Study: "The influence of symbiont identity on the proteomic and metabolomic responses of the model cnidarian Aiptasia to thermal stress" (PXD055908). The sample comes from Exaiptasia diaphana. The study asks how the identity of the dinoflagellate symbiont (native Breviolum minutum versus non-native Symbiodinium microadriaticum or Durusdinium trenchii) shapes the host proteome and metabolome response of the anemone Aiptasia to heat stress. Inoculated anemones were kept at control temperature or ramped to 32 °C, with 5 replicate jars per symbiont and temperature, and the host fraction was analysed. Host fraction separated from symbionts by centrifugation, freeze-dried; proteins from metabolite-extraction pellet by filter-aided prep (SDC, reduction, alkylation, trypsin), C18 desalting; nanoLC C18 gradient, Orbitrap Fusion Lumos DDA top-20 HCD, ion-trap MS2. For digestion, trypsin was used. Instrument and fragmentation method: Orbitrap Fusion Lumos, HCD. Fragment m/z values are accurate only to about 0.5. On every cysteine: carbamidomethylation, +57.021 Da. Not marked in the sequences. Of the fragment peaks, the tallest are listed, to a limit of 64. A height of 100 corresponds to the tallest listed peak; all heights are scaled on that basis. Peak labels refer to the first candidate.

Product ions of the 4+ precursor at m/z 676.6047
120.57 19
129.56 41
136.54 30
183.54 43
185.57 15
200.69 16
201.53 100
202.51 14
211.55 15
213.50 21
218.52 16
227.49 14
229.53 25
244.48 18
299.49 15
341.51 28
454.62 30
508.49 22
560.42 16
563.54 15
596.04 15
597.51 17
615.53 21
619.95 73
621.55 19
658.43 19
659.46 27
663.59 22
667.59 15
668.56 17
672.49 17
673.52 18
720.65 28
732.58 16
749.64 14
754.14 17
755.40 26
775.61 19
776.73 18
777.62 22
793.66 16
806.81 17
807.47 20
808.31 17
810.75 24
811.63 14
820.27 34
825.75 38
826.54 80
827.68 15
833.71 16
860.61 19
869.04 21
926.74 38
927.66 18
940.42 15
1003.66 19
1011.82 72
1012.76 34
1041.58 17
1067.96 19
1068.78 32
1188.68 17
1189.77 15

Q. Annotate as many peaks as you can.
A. 597.51 is y5, 1041.58 is y9, 1188.68 is y10 +F, 663.59 is y11²⁺ +H, 720.65 is y12²⁺ +N, 833.71 is y14²⁺ +LL, 869.04 is y15²⁺ +A, 1011.82 is y18²⁺ +GID, 1067.96 is y19²⁺ +I, 755.40 is y20³⁺ +K, 793.66 is y21³⁺ +D, 825.75 is y22³⁺ +P, 926.74 is y16²⁺ or y8, 672.49 is parent-H2O⁴⁺

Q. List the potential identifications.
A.
1. EVPDKIGIDALLNHFDVTEHIEAK (prob. 99%)